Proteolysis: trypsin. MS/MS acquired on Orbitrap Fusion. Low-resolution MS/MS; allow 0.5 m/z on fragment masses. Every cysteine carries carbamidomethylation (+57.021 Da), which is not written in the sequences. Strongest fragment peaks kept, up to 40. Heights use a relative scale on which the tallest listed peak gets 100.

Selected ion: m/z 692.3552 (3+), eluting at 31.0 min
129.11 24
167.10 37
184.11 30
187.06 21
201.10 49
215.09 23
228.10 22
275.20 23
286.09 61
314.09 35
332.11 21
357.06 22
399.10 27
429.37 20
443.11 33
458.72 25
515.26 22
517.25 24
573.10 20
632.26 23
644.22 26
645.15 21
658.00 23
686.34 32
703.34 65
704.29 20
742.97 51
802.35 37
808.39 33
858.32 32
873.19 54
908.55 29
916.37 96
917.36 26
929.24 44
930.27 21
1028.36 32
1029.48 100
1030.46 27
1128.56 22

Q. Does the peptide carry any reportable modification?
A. No, nothing to report.

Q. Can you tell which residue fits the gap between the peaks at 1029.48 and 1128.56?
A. The difference is 99.08, which corresponds to valine (V), residue mass 99.07.

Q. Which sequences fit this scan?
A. QMAEMAVDAVLNVADIEKK (confidence 99%)

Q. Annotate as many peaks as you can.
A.
y2	275.20
b4-NH3	443.11
y8^2	458.72
y9^2	515.26
y4	517.25
b5-H2O	573.10
y5	632.26
y12^2	658.00
prec-H2O^3	686.34
y6	703.34
y6 iso1	704.29
y14^2	742.97
y7	802.35
y15^2	808.39
y16^2	873.19
y17^2	908.55
y8	916.37
y8 iso1	917.36
b10-H2O	1028.36
y9	1029.48
y9 iso1	1030.46
y10	1128.56

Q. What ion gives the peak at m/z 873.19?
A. Identity of m/z 873.19: y16^2 - the last 16 residues (EMAVDAVLNVADIEKK), charge 2+.